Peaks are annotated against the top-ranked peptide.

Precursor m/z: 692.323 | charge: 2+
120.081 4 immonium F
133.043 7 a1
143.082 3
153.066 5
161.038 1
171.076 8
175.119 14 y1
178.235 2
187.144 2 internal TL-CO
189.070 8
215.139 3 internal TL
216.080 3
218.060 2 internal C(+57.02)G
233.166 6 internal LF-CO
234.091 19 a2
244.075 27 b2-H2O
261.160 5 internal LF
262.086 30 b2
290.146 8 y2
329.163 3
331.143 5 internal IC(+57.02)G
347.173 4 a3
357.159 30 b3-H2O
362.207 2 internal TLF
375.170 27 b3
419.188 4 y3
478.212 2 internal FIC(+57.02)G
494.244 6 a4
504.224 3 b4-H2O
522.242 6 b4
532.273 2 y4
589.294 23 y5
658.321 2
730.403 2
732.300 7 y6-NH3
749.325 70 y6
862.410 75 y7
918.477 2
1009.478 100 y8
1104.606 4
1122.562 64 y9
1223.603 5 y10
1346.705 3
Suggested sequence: C(+57.02)TLFIC(+57.02)GIEDR, 99%
Theoretical neutral mass: 1382.6323 Da
Explained intensity: 93%
Precursor neutral mass: 1382.631 Da

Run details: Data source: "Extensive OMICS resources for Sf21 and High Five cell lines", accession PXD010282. The study covers Spodoptera frugiperda and Trichoplusia ni. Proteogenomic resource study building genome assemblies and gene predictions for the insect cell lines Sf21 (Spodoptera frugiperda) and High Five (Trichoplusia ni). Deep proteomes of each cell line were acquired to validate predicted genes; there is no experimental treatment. Conditions of this sample: strain: High Five; material: cells; extract: tryptic peptides, high pH reversed-phase prefractionated; method: MaxQuant Andromeda peak list, HCD FTMS. Digestion was done with trypsin. Multiply charged fragments may be listed at their singly charged m/z, since the data were charge-deconvoluted.